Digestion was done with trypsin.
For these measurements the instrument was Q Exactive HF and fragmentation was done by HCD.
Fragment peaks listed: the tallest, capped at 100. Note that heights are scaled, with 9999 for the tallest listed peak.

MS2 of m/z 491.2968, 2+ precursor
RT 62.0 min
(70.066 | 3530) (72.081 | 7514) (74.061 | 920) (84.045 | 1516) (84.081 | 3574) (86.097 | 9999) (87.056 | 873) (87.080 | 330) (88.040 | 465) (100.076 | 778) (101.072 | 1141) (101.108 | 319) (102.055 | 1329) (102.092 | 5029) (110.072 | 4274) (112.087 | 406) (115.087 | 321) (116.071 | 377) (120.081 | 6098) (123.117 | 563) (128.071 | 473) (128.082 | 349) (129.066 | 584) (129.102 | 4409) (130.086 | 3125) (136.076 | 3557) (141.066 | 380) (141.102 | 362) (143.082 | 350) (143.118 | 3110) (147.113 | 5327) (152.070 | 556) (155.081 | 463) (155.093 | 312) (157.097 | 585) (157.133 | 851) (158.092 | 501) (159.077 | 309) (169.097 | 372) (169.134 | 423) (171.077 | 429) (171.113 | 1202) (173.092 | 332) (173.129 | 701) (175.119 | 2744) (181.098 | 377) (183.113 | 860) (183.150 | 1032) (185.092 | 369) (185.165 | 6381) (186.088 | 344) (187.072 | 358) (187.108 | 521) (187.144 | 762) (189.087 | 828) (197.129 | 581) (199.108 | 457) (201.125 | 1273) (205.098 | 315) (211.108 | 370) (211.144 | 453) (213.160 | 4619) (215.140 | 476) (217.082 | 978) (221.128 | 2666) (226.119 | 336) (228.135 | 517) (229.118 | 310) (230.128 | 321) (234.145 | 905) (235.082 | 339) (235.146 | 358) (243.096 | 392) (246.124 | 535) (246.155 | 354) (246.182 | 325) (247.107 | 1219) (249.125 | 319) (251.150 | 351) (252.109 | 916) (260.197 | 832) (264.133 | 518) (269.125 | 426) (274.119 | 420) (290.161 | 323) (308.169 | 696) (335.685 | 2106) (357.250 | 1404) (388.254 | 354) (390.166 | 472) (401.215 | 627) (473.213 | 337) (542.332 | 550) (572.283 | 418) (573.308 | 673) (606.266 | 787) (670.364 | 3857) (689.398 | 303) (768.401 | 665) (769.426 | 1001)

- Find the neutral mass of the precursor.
  Mass (neutral) 980.579 Da, computed as (m/z − 1.00728) × 2.

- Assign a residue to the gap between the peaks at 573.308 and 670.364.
  The residue mass of proline (P) is 97.053, which matches the gap of 97.056.

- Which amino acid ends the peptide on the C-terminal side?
  R (arginine).

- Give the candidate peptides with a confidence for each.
  VIVPGNVGAR
Certainty: probable
Lower-ranked matches: none found

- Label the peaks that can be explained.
  175.12 = y1; 246.16 = y2; 573.31 = y6; 670.36 = y7; 335.69 = y7^2; 769.43 = y8; 213.16 = b2; 158.09 = y1-NH3; 185.17 = a2; 228.14 = internal-VGA; 269.13 = internal-PGN; 70.07 = imm P; 72.08 = imm V; 86.10 = imm L/I; 87.06 = imm N; 112.09 = imm R-NH3